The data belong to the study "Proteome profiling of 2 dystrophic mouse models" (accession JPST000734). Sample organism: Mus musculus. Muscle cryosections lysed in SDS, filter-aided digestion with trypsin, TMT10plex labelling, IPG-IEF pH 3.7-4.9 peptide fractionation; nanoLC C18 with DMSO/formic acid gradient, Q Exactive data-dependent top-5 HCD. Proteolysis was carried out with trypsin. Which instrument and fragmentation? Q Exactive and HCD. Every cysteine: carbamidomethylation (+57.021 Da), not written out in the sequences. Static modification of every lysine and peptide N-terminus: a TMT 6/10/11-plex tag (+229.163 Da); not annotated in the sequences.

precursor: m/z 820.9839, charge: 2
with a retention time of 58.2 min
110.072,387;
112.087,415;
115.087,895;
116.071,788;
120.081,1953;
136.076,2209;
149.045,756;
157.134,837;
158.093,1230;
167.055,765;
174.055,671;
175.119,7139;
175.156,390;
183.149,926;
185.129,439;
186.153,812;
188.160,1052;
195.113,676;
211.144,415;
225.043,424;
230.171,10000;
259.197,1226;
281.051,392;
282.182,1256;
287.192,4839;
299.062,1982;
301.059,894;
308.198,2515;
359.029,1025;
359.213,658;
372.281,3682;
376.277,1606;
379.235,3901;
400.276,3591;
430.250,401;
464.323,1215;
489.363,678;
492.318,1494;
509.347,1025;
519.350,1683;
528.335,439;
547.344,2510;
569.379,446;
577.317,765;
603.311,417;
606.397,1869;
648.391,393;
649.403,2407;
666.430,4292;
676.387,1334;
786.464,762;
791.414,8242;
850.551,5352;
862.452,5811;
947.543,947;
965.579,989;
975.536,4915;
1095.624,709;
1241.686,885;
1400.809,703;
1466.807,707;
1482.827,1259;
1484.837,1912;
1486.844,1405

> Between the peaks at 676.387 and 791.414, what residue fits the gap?
That is a gap of 115.027, so it matches aspartate (D) (residue mass 115.027).

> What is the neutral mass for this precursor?
The m/z less the proton mass (1.00728), all multiplied by 2, is 1639.953 Da.

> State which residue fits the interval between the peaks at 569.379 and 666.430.
Difference 97.051, in line with proline (P) (residue mass 97.053).

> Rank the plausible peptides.
GLFEDALPPIALR [secure]

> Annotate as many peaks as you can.
ion	m/z
tag ion	230.171
b(5)	791.414
y(1)	175.119
b(6)	862.452
y(8)	850.551
b(7)	975.536
b(1)	287.192
y(6)	666.430
int. ALPP	379.235
a(2)	372.281
b(2)	400.276
int. LPP	308.198
b(3)	547.344
y(6)-NH3	649.403
imm F	120.081
a(3)	519.350
int. PPIAL	492.318
b(4)	676.387
int. ALP	282.182
y(1)-NH3	158.093
a(1)	259.197
y(9)	965.579
a(7)	947.543
int. LP-CO	183.149
y(11)	1241.686
int. AL-CO	157.134
int. PP	195.113
y(5)	569.379
int. AL	185.129
int. LP	211.144
imm R-NH3	112.087
a(4)	648.391